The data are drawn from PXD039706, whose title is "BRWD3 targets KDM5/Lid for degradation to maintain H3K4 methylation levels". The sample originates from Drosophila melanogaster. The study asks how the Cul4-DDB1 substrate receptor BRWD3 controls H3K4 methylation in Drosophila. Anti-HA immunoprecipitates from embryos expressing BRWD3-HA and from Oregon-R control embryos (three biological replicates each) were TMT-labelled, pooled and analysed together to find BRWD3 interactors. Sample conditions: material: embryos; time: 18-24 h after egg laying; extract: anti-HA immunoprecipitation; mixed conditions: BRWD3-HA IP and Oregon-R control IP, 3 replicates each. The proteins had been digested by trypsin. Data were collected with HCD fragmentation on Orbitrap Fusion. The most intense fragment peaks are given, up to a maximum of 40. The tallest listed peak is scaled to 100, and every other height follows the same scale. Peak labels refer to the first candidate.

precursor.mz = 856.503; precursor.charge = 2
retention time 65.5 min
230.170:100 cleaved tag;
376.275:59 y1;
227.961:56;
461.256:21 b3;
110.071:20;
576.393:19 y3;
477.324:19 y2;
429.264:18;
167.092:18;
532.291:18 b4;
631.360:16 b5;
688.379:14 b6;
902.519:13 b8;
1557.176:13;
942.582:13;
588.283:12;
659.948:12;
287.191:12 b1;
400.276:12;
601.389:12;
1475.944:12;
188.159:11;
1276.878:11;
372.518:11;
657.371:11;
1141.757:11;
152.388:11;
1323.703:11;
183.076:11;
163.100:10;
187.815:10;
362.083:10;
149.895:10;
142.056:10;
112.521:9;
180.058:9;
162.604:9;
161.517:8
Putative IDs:
#1 (tmt)-GSSAVGLTAYVTK(tmt): 99%
Monoisotopic mass: 1710.9922 Da
Bonds covered: 9 of 12
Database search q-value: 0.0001
From protein: DNA replication licensing factor MCM4 (dpa, Q26454)
Measured neutral mass: 1710.991 Da